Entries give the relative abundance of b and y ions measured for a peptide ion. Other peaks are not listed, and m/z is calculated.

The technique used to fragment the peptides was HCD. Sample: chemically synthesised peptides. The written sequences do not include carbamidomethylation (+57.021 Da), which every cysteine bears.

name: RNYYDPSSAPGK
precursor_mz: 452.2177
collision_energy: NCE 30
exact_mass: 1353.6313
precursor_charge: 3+
758.368 4 y8 / 712.305 100 b5 / 643.341 34 y7 / 597.278 29 b4 / 546.288 33 y6 / 459.256 22 y5 / 434.215 78 b3 / 372.224 10 y4
322.174 36 y7++ / 301.187 88 y3 / 299.143 3 b4++ / 271.151 15 b2 / 204.134 9 y2 / 147.113 16 y1

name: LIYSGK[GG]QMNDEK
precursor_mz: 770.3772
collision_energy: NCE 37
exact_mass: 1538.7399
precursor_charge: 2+
1313.579 36 y10 / 1150.516 74 y9 / 1063.484 40 y8 / 1006.462 34 y7 / 764.324 62 y6 / 636.266 100 y5 / 505.225 47 y4 / 391.182 33 y3
276.155 63 y2 / 227.175 96 b2 / 147.113 44 y1

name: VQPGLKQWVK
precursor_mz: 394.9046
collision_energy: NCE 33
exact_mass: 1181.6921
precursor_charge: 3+
858.520 61 y7 / 801.498 13 y6 / 688.414 35 y5 / 623.388 5 b6 / 560.319 29 y4 / 542.319 25 y9++ / 478.290 100 y8++ / 432.261 32 y3
429.763 26 y7++ / 401.253 4 y6++ / 344.711 7 y5++ / 246.181 29 y2 / 228.134 46 b2 / 147.113 85 y1

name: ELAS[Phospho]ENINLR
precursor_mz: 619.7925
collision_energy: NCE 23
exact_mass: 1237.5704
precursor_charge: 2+
996.451 64 y8 / 925.414 58 y7 / 837.339 7 b7 / 758.416 17 y6 / 629.373 87 y5 / 555.271 13 y9++ / 515.330 51 y4 / 498.729 30 y8++
402.246 100 y3 / 314.171 11 b3 / 288.203 28 y2 / 243.134 55 b2 / 175.119 42 y1

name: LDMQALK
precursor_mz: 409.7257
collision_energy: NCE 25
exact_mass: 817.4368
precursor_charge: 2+
705.360 100 y6 / 590.333 66 y5 / 559.254 5 b5 / 459.293 9 y4 / 331.234 10 y3 / 295.670 2 y5++ / 260.197 6 y2 / 229.118 24 b2
147.113 8 y1